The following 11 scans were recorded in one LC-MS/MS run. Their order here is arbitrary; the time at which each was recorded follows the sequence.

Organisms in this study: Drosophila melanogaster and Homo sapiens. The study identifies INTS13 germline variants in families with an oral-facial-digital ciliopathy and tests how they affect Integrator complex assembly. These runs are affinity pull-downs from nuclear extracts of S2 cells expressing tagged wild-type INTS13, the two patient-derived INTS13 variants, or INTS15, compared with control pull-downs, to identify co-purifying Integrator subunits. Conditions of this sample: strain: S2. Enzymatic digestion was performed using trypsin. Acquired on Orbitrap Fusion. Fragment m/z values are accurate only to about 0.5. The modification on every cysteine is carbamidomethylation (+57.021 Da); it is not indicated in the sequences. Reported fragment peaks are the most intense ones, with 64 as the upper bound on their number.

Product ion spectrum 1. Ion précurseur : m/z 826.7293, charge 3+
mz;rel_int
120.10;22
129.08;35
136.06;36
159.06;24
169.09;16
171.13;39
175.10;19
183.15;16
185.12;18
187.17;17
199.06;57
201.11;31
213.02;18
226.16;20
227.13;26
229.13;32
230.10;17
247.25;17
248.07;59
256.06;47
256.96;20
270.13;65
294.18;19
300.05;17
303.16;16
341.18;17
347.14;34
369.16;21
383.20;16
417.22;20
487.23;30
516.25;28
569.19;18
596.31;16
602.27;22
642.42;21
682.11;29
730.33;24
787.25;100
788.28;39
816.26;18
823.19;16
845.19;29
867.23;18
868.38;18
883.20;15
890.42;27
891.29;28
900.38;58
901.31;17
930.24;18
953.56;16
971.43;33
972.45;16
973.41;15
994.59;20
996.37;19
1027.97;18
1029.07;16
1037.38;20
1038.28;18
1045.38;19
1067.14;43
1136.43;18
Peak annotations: imm. Y 136.06 | imm. W 159.06 | y1 175.10 | b2 248.07 | y2 303.16 | b3 347.14 | y4 487.23 | y5 602.27 | y6 730.33 | y7 787.25 | y7 isotope 788.28 | y15++ 868.38 | y8 900.38 | y8 isotope 901.31 | y9 971.43 | y9 isotope 972.45 | b18++ 996.37
Possible sequences: {"SCVPDSPVWYSTQALGQDALQR": 0.99}
Eluted at 29.5 min

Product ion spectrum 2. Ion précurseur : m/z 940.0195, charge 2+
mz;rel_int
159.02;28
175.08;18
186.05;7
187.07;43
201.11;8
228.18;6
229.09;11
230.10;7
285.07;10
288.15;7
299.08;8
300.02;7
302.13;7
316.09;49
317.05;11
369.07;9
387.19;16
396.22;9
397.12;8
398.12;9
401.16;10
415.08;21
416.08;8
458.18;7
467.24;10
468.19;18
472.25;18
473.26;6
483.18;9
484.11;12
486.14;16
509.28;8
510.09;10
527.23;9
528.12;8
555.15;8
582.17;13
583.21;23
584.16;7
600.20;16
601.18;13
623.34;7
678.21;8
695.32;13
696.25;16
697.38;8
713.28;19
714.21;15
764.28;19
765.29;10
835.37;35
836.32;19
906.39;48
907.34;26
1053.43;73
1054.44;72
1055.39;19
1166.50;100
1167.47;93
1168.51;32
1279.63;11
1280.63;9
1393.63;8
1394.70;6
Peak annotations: a2 159.02 | y1 175.08 | b2 187.07 | b3-NH3 299.08 | b3 316.09 | a4 387.19 | b4-NH3 398.12 | y3 401.16 | b4 415.08 | b4 isotope 416.08 | a5 458.18 | b5-H2O 468.19 | y4 472.25 | y4 isotope 473.26 | b5 486.14 | y9++ 527.23 | b6-H2O 582.17 | b6-NH3 or y5-H2O 583.21 | b6 600.20 | b7-H2O 695.32 | b7-NH3 696.25 | b7-NH3 isotope 697.38 | b7 713.28 | y6 764.28 | y6 isotope 765.29 | y7 835.37 | y7 isotope 836.32 | y8 906.39 | y8 isotope 907.34 | y9 1053.43 | y10 1166.50 | y10 isotope 1167.47 | y11 1279.63 | y11 isotope 1280.63 | y12 1393.63 | y12 isotope 1394.70
Possible sequences: {"SVEVANIIFAAYEAIIR": 0.99}
Eluted at 43.4 min

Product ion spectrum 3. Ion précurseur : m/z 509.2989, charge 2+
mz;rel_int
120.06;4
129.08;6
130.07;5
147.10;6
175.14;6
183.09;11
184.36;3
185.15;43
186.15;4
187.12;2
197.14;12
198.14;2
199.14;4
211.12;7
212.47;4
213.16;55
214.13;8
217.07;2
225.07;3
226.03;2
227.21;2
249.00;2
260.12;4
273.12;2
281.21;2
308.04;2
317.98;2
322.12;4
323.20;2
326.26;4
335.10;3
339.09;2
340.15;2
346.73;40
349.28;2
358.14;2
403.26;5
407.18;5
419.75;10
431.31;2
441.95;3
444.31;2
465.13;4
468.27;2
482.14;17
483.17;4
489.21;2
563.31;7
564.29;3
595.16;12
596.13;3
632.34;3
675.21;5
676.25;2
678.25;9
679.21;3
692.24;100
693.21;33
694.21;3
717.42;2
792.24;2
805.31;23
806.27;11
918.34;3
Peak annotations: imm. F 120.06 | y1 175.14 | a2 185.15 | b2 213.16 | b3-H2O 308.04 | y2-NH3 317.98 | b3 326.26 | y2 335.10 | y5++ 346.73 | y6++ 403.26 | y3-NH3 465.13 | y3 482.14 | y3 isotope 483.17 | y4 595.16 | y4 isotope 596.13 | y5-NH3 675.21 | y5-NH3 isotope 676.25 | y5 692.24 | y5 isotope 693.21 | y6 805.31 | y6 isotope 806.27 | y7 918.34
Possible sequences: {"VLLPIFCR": 0.99}
Eluted at 28.5 min

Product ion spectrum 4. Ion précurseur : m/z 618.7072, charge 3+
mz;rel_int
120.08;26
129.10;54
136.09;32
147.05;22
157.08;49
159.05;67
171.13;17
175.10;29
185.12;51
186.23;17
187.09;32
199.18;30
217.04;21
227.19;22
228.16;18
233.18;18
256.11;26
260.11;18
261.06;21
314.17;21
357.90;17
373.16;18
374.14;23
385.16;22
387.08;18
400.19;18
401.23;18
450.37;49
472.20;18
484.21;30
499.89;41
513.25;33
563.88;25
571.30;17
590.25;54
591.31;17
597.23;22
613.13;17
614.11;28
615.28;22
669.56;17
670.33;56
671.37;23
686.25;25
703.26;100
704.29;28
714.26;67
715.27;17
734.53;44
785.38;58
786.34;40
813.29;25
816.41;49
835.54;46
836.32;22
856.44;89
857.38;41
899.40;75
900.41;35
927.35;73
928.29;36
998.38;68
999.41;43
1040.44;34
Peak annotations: y1 147.05 | y3++ 187.09 | y2 260.11 | y3 373.16 | b4 400.19 | b9++ 450.37 | y4 472.20 | b10++ 499.89 | b5 513.25 | y5 571.30 | b6-NH3 597.23 | y6 670.33 | y7 or b8 785.38 | y8 856.44 | y8 isotope 857.38 | b9 899.40 | b9 isotope 900.41 | b10 998.38 | b10 isotope 999.41
Possible sequences: {"KGTILTGNNVADVVVILK": 0.99}
Eluted at 27.2 min

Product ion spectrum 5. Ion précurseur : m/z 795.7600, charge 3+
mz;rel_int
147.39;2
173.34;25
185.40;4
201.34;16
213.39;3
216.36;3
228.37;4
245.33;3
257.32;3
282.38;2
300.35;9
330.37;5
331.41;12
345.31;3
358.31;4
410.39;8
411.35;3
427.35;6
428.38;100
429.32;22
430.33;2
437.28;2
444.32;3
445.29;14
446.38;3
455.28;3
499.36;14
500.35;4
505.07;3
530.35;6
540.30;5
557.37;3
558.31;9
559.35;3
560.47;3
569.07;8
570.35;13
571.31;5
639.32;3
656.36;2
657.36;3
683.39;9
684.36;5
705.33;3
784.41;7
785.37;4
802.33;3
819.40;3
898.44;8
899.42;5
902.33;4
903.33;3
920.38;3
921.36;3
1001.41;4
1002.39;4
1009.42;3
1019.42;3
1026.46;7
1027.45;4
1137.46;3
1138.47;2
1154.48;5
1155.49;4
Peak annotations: a2 173.34 | b2 201.34 | b3 330.37 | y3 331.41 | y4 428.38 | y4 isotope 429.32 | b4 445.29 | b4 isotope 446.38 | y5 499.36 | y5 isotope 500.35 | b5-H2O 540.30 | b5 558.31 | b5 isotope 559.35 | y11-H2O++ 569.07 | y6 570.35 | y6 isotope 571.31 | y7 683.39 | b6 705.33 | y8 784.41 | y8 isotope 785.37 | b7 819.40 | y9 898.44 | y9 isotope 899.42 | b8 920.38 | y10 1026.46 | y10 isotope 1027.45
Possible sequences: {"SLEDIFNTVLVQQNTLAAPPSK": 0.99}
Eluted at 36.7 min

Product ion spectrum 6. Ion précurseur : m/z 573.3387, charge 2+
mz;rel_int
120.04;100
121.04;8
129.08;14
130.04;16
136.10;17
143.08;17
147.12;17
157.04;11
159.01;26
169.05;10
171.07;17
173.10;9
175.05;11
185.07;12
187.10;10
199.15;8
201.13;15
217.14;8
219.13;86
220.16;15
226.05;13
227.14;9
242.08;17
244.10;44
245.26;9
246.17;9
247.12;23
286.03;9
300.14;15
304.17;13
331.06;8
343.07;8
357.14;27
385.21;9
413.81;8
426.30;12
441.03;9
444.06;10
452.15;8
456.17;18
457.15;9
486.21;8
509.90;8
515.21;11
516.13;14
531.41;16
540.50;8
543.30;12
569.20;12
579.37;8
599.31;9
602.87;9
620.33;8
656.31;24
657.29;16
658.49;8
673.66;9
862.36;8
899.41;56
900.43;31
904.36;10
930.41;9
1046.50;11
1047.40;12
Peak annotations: imm. F 120.04 | y1-H2O 129.08 | y1-NH3 130.04 | y1 147.12 | imm. W 159.01 | a2 219.13 | y2-H2O 226.05 | y2 244.10 | b2 247.12 | b3-H2O 286.03 | b3 304.17 | y3 357.14 | y4 456.17 | y5 569.20 | y6 656.31 | y8 899.41 | y8 isotope 900.43 | y9 1046.50
Possible sequences: {"VFGWSIVLPK": 0.99}
Eluted at 31.3 min

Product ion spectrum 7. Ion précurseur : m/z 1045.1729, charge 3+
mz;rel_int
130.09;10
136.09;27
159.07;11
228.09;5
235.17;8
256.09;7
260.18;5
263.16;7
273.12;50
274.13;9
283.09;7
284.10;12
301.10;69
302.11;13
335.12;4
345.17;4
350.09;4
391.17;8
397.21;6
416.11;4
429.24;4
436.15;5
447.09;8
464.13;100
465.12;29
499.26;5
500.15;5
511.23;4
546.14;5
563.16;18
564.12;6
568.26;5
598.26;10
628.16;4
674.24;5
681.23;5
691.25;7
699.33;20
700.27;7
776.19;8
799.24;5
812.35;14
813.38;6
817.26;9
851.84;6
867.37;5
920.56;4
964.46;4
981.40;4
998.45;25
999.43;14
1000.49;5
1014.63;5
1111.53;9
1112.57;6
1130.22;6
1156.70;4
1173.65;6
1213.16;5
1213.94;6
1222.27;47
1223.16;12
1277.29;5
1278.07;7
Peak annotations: imm. Y 136.09 | imm. W 159.07 | y4++ 256.09 | y2 260.18 | a2 273.12 | b2-H2O 283.09 | b2-NH3 284.10 | b2 301.10 | y6++ 350.09 | y3 397.21 | a3 436.15 | b3-NH3 447.09 | b3 464.13 | b3 isotope 465.12 | y4 511.23 | b4-NH3 546.14 | b4 563.16 | b4 isotope 564.12 | y5 598.26 | b5-NH3 674.24 | y6-H2O 681.23 | b5 691.25 | y6 699.33 | y6 isotope 700.27 | y7 812.35 | y7 isotope 813.38 | y17++ 920.56 | y8-NH3 981.40 | y8 998.45 | y8 isotope 999.43 | y19++ 1014.63 | y9 1111.53 | y9 isotope 1112.57 | y21++ 1130.22 | y22++ 1173.65 | y23++ 1222.27
Possible sequences: {"NWYVQPSCATSGDGLSEGLIWLTSNHKL": 0.99}
Eluted at 33.6 min

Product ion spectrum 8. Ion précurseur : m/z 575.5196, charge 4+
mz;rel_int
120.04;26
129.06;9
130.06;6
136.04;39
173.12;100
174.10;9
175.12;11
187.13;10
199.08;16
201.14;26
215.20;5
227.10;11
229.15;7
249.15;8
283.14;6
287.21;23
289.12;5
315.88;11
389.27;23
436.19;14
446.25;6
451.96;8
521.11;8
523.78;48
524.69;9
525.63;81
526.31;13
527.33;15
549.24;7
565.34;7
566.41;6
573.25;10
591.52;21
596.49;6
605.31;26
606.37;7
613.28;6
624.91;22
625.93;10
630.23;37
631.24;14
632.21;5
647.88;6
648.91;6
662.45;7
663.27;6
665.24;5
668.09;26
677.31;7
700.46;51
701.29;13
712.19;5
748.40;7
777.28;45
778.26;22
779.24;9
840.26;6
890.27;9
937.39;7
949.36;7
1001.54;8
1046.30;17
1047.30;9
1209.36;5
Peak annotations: imm. F 120.04 | imm. Y 136.04 | a2 173.12 | y1 175.12 | b2 201.14 | y4++ 287.21 | y2 289.12 | y5++ 315.88 | y6++ 389.27 | y3 436.19 | y8++ 527.33 | y4 573.25 | y5-NH3 613.28 | y15+++ 624.91 | y5 630.23 | y5 isotope 631.24 | y16+++ 668.09 | y17+++ or y11++ 700.46 | y6 777.28 | y6 isotope 778.26 | y7 890.27 | y16++ 1001.54
Possible sequences: {"SLPESNRDTMDYIFGHFNR": 0.99}
Eluted at 25.0 min

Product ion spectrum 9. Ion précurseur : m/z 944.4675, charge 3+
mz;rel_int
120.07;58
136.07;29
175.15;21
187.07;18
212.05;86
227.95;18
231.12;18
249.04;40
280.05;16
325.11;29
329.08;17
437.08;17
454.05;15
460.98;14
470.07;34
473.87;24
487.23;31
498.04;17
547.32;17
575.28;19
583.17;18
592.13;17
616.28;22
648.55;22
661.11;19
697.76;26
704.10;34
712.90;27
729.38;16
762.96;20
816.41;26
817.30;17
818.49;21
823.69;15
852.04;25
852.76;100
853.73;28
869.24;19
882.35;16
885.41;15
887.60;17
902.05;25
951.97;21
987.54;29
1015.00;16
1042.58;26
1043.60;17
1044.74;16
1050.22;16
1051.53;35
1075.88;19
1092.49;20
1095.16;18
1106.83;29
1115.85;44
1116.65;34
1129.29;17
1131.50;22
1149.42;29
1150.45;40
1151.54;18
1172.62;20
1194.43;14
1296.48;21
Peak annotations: imm. F 120.07 | imm. Y 136.07 | y1 175.15 | a2 249.04 | y4 487.23 | y10++ 575.28 | b5-H2O 583.17 | y15+++ 592.13 | y5 616.28 | b12++ or y12-H2O++ 704.10 | y12++ 712.90 | y6 729.38 | y7 816.41 | y7 isotope 817.30 | y22+++ 852.76 | y15++ 887.60 | y16++ 951.97 | y17++ 987.54 | y18++ 1051.53 | y9 1092.49 | y19++ 1115.85 | y10-H2O 1131.50 | y10 1149.42 | y20++ 1172.62 | y11 1296.48
Possible sequences: {"EFPNLEQAESYVQFGFESIEALKR": 0.99}
Eluted at 39.5 min

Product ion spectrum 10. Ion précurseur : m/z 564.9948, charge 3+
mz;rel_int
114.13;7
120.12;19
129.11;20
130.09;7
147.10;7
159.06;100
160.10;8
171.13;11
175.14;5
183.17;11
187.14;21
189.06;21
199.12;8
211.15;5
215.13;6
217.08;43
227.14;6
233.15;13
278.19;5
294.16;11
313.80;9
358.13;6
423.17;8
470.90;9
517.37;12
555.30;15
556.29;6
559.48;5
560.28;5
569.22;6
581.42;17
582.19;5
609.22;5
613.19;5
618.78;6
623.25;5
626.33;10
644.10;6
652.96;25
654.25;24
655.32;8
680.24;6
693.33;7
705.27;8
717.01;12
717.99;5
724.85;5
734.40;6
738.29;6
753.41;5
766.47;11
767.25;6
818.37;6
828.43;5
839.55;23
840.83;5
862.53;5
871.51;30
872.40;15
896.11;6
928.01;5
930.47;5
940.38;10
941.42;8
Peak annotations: imm. F 120.12 | y1-H2O 129.11 | y1 147.10 | a2 233.15 | b8++ 470.90 | y5 555.30 | y5 isotope 556.29 | b11++ 613.19 | y12++ 652.96 | y6 654.25 | y6 isotope 655.32 | y13++ 717.01 | y7 753.41 | b8 940.38
Possible sequences: {"FLKPPLDEVVSAHLK": 0.99}
Eluted at 23.0 min

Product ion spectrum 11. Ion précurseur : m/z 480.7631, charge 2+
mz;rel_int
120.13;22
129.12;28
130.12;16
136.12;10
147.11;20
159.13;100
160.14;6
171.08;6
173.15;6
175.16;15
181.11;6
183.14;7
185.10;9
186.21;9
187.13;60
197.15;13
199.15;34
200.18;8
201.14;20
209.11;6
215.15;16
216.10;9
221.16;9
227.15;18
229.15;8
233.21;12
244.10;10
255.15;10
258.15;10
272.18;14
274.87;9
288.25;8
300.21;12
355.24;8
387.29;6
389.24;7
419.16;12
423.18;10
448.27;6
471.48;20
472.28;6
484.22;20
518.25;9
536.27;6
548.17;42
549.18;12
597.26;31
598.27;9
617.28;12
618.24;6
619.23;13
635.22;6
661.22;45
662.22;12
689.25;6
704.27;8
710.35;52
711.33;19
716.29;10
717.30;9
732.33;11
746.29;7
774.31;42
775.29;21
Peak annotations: a2 159.13 | y1 175.16 | b2 187.13 | y2-NH3 255.15 | y2 or a3 272.18 | y4++ 274.87 | b3 300.21 | y3 419.16 | y4 548.17 | y4 isotope 549.18 | y5 661.22 | y5 isotope 662.22 | b6 689.25 | y6 774.31 | y6 isotope 775.29
Possible sequences: {"SVLLEM[Oxidation]PR": 0.99}
Eluted at 16.8 min